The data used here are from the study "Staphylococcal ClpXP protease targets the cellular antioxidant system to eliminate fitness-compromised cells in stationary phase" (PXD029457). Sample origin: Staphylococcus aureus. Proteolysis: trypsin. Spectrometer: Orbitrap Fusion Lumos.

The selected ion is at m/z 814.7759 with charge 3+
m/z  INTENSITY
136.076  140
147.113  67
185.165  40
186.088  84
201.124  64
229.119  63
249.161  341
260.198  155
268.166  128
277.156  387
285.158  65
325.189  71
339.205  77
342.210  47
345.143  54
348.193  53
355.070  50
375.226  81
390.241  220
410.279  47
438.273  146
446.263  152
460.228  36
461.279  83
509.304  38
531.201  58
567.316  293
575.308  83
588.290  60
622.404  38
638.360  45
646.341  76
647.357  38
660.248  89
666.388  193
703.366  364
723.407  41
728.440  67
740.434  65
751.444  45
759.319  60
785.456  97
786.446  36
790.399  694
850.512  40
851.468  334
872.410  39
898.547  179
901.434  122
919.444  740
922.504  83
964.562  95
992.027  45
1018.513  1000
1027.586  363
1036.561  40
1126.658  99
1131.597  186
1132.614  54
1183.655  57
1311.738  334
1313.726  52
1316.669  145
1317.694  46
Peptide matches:
  YIIAPK(ac)GLEVGQIVESGAEADIK (0.90)
PTMs: acetylation on K6; Monoisotopic mass: 2441.3054 Da; Error: +0.2 ppm; Share of listed intensity explained: 81%; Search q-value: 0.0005; Source protein: Large ribosomal subunit protein uL2 (rplB, P60431); Location: 103-125; Protein's organism: Staphylococcus aureus; Precursor neutral mass: 2441.306 Da
Explained peaks:
147.11	y1
260.20	y2
375.23	y3
446.26	y4
575.31	y5
646.34	y6
703.37	y7
790.40	y8
919.44	y9
460.23	y9²⁺
1018.51	y10
1131.60	y11
1316.67	y13
277.16	b2
390.24	b3
461.28	b4
728.44	b6
785.46	b7
898.55	b8
1027.59	b9
1126.66	b10
1311.74	b12
901.43	y9-H2O
249.16	a2
186.09	int(GQ)
201.12	int(EV-CO)
229.12	int(EV)
268.17	int(PK(ac))
285.16	int(VGQ)
325.19	int(PK(ac)G)
339.21	int(APK(ac))
345.14	int(ESGA)
438.27	int(PK(ac)GL)
567.32	int(PK(ac)GLE)
666.39	int(PK(ac)GLEV)
136.08	immonium Y